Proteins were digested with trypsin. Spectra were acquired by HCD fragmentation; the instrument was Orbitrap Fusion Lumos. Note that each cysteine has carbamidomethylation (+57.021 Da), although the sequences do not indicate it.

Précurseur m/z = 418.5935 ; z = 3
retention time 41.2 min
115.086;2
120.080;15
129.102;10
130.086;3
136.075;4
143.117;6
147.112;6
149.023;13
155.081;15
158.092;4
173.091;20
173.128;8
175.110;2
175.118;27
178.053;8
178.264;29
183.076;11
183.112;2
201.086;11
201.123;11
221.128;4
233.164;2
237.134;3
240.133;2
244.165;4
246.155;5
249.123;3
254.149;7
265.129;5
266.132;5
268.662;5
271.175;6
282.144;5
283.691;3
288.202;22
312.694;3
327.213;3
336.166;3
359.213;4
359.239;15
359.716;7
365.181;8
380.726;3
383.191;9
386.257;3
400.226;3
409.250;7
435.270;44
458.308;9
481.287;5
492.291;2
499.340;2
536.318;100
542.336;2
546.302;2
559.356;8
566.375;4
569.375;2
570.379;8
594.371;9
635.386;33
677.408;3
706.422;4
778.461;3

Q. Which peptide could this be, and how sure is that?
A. GIRPGLTTVLAR 99%

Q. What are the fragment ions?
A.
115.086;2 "?"
120.080;15 "?"
129.102;10 "?"
130.086;3 "?"
136.075;4 "?"
143.117;6 "a2"
147.112;6 "?"
149.023;13 "?"
155.081;15 "?"
158.092;4 "y1-NH3"
173.091;20 "?"
173.128;8 "?"
175.110;2 "?"
175.118;27 "y1"
178.053;8 "?"
178.264;29 "?"
183.076;11 "?"
183.112;2 "?"
201.086;11 "?"
201.123;11 "?"
221.128;4 "?"
233.164;2 "?"
237.134;3 "?"
240.133;2 "?"
244.165;4 "?"
246.155;5 "y2"
249.123;3 "?"
254.149;7 "?"
265.129;5 "?"
266.132;5 "?"
268.662;5 "?"
271.175;6 "y5-H2O 2+"
282.144;5 "?"
283.691;3 "?"
288.202;22 "?"
312.694;3 "?"
327.213;3 "b3"
336.166;3 "?"
359.213;4 "?"
359.239;15 "y3"
359.716;7 "?"
365.181;8 "?"
380.726;3 "?"
383.191;9 "?"
386.257;3 "?"
400.226;3 "?"
409.250;7 "?"
435.270;44 "?"
458.308;9 "y4"
481.287;5 "b5"
492.291;2 "?"
499.340;2 "?"
536.318;100 "?"
542.336;2 "y10 2+"
546.302;2 "?"
559.356;8 "y5"
566.375;4 "a6"
569.375;2 "?"
570.379;8 "?"
594.371;9 "b6"
635.386;33 "?"
677.408;3 "b7-H2O"
706.422;4 "?"
778.461;3 "b8-H2O"
Probable second peptide in the scan: EAVTFLR, 2+, precursor 418.24. Ions: 201.09 b2, 288.20 y2, 435.27 y3, 536.32 y4, 635.39 y5, 706.42 y6